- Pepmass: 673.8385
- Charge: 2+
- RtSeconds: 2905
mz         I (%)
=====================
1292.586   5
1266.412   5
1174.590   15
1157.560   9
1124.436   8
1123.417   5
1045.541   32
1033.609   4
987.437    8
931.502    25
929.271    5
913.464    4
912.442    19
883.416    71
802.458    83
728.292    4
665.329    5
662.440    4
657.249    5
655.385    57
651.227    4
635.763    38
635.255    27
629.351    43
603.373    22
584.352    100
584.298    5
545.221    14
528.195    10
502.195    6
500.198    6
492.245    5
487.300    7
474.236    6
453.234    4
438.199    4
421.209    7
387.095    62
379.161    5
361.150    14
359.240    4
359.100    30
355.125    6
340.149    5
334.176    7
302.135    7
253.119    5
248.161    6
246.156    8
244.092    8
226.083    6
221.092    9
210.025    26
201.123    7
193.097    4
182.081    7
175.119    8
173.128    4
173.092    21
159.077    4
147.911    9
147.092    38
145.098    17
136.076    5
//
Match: TAENEFAPQIAR
Confidence: 99%
Modifications: none
Formula: C58H91N17O20
Monoisotopic mass: 1345.6626 Da
Precursor error: -0.1 ppm
Matched intensity: 43%
Cleavages seen: 10 of 11
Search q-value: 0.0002
Species: Dehalococcoides mccartyi
Peak labels:
175.119,y1
246.156,y2
359.240,y3
487.300,y4
584.352,y5
655.385,y6
802.458,y7
931.502,y8
1045.541,y9
1174.590,y10
173.092,b2
302.135,b3
545.221,b5
1157.560,y10-NH3
528.195,b5-NH3
145.098,a2
665.329,p-NH3++
226.083,internal EN-H2O
244.092,internal EN

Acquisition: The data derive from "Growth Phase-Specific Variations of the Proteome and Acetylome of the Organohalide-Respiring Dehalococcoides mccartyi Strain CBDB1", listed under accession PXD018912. The sample was taken from Dehalococcoides mccartyi CBDB1. The study examines how the proteome and the lysine acetylome of the organohalide-respiring bacterium Dehalococcoides mccartyi strain CBDB1 change across growth phases when it grows on 1,2,3-trichlorobenzene. Triplicate cultures were harvested in exponential and stationary phase. A second experiment also covered the inoculum and a control culture without electron acceptor, alongside transcript quantification of reductive dehalogenase genes. Urea lysis with freeze/thaw and sonication, DTT/IAA, trypsin digestion, C18 desalting; acetyl-lysine peptides enriched with PTMScan antibody beads; nanoLC C18 100 min gradient, Orbitrap Fusion or Q Exactive HF, HCD data-dependent acquisition. Sample conditions: strain: CBDB1; material: cells; medium: carbonate-buffered synthetic medium with acetate, hydrogen and 1,2,3-trichlorobenzene. The protease here was trypsin.